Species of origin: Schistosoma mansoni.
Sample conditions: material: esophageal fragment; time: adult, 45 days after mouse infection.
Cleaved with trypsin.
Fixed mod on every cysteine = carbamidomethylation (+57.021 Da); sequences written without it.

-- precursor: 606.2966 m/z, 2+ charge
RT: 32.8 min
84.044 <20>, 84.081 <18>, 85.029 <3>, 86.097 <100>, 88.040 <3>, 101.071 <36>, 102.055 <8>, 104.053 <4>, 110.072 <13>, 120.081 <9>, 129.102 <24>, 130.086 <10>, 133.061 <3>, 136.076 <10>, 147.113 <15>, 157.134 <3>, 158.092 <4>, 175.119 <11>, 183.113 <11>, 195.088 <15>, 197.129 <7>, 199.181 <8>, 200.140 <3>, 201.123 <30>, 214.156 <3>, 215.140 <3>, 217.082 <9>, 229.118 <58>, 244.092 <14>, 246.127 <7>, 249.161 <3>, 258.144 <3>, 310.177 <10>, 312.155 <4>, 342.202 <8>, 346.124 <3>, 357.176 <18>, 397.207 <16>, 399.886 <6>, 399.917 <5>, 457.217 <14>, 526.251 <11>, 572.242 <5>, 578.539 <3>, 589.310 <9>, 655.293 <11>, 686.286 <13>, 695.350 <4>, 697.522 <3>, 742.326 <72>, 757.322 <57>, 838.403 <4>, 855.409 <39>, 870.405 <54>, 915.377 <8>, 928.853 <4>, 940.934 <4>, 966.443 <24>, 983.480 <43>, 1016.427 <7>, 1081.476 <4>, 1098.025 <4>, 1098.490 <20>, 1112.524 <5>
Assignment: LDQLSEESYK
Assignment confidence: probable
Elemental formula: C52H82N12O21
Explained intensity: 61%
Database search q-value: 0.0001
Protein match: 14-3-3 epsilon (Q9U491)
Protein's organism: Schistosoma mansoni
Measured neutral mass: 1210.579 Da
Stretches of unproven order: none
Fragment assignments:
84.044 <20> immonium E-H2O, 84.081 <18> immonium K-NH3, 85.029 <3> none, 86.097 <100> immonium L/I, 88.040 <3> immonium D, 101.071 <36> immonium Q, 102.055 <8> immonium E, 104.053 <4> none, 110.072 <13> none, 120.081 <9> none, 129.102 <24> y1-H2O, 130.086 <10> y1-NH3, 133.061 <3> none, 136.076 <10> immonium Y, 147.113 <15> y1, 157.134 <3> none, 158.092 <4> none, 175.119 <11> none, 183.113 <11> none, 195.088 <15> none, 197.129 <7> none, 199.181 <8> none, 200.140 <3> none, 201.123 <30> a2, 214.156 <3> none, 215.140 <3> none, 217.082 <9> int(SE), 229.118 <58> b2, 244.092 <14> int(DQ), 246.127 <7> none, 249.161 <3> none, 258.144 <3> none, 310.177 <10> y2, 312.155 <4> none, 342.202 <8> none, 346.124 <3> int(SEE), 357.176 <18> b3, 397.207 <16> y3, 399.886 <6> none, 399.917 <5> none, 457.217 <14> none, 526.251 <11> y4, 572.242 <5> none, 578.539 <3> none, 589.310 <9> none, 655.293 <11> y5, 686.286 <13> none, 695.350 <4> none, 697.522 <3> none, 742.326 <72> y6, 757.322 <57> none, 838.403 <4> none, 855.409 <39> y7, 870.405 <54> none, 915.377 <8> none, 928.853 <4> none, 940.934 <4> none, 966.443 <24> y8-NH3, 983.480 <43> none, 1016.427 <7> none, 1081.476 <4> y9-NH3, 1098.025 <4> none, 1098.490 <20> y9, 1112.524 <5> none